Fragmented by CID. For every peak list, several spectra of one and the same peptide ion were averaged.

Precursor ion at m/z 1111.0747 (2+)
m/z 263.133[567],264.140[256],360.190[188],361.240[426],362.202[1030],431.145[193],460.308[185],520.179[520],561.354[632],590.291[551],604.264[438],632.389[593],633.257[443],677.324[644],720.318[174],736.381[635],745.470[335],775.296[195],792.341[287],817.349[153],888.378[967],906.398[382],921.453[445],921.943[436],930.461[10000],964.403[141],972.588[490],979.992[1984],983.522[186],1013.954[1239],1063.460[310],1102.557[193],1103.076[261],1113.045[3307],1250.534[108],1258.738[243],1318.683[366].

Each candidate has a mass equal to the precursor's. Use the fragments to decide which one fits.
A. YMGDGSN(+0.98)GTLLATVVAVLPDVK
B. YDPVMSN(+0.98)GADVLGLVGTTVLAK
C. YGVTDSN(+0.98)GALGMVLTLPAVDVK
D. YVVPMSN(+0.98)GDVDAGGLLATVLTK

Option D, YVVPMSN(+0.98)GDVDAGGLLATVLTK. Compare the matched b and y ions: 0 for A, 1 for B, 0 for C and 15 for D.

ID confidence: very high, 99%
Interpreted peaks:
| m/z | ion |
|---|---|
| 263.133 | b2 |
| 361.240 | y3 |
| 362.202 | b3 |
| 460.308 | y4 |
| 561.354 | y5 |
| 590.291 | b5 |
| 632.389 | y6 |
| 677.324 | b6 |
| 745.470 | y7 |
| 792.341 | b7 |
| 921.453 | y19-H2O²⁺ |
| 921.943 | y19-NH3²⁺ |
| 930.461 | y19²⁺ |
| 964.403 | b9 |
| 972.588 | y10 |
| 979.992 | y20²⁺ |
| 1063.460 | b10 |
| 1102.557 | prec-NH3²⁺ |
| 1103.076 | prec-NH3²⁺ M+1 |